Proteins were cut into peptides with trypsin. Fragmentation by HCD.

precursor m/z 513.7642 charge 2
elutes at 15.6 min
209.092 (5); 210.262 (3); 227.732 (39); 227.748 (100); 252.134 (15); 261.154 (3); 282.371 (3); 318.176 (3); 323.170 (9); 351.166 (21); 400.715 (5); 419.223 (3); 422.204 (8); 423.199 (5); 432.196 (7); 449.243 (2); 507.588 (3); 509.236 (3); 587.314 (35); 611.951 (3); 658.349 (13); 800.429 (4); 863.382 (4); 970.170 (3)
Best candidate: EPAAAPATGNK - very strong, 99%
Precursor error: -0.3 ppm | Matched intensity: 36% | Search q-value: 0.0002 | Order not shown by the fragments: P6-A7, N10-K11
Identified fragments: 209.09 is b2-H2O | 261.15 is y2 | 318.18 is y3 | 351.17 is b4-H2O | 400.72 is y9(2+) | 419.22 is y4 | 422.20 is b5-H2O | 449.24 is y10(2+) | 587.31 is y6 | 658.35 is y7 | 800.43 is y9 | 863.38 is b10-NH3